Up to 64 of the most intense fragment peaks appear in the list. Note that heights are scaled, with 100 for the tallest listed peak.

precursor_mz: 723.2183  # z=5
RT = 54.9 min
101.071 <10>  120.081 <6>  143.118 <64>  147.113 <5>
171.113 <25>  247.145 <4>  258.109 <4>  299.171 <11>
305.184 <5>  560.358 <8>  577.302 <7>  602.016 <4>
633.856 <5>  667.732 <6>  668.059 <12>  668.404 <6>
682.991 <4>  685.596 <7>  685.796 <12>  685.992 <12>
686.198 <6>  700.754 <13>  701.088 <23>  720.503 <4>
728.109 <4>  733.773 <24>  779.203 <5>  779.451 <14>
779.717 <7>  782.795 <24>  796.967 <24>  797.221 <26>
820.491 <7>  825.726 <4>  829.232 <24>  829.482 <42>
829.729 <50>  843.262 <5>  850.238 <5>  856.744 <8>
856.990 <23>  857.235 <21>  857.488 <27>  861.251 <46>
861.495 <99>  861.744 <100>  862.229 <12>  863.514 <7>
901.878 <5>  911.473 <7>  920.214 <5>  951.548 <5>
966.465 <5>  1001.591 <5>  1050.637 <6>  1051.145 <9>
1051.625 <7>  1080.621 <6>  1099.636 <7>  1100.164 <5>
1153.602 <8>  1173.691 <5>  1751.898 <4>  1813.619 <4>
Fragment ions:
147.113	y1 +K
305.184	y3 +TG
560.358	y10++
951.548	y17++
667.732	y18+++ +V
1050.637	y19++ +V
700.754	y19+++
1100.164	y20++ +V
733.773	y20+++
1173.691	y21++ +F
782.795	y21+++
820.491	y22+++ +I
863.514	y23+++ +E
920.214	y25+++ +GI
171.113	b2 +AV
299.171	b3 +Q
911.473	b9
1153.602	b11 +IE
577.302	b11++
633.856	b12++ +I
143.118	a2
101.071	Q immonium
120.081	F immonium
701.088	y19+++ M+1
1051.145	y19++ M+1
Putative peptide: AVQEAQRAGIEIFVVVVGRQVNEPHIRVLVTGK (90%)
PTMs: none; Precursor error: +3.5 ppm; Bonds covered: 14 of 32; Protein match: Collagen alpha-1(VI) chain (COL6A1, P12109); Position in protein: 958-990

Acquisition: Species: Homo sapiens. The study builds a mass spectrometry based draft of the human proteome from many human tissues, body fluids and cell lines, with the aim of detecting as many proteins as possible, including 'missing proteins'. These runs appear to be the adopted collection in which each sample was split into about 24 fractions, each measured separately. The peptides come from proteins digested with trypsin. Fragmentation: HCD.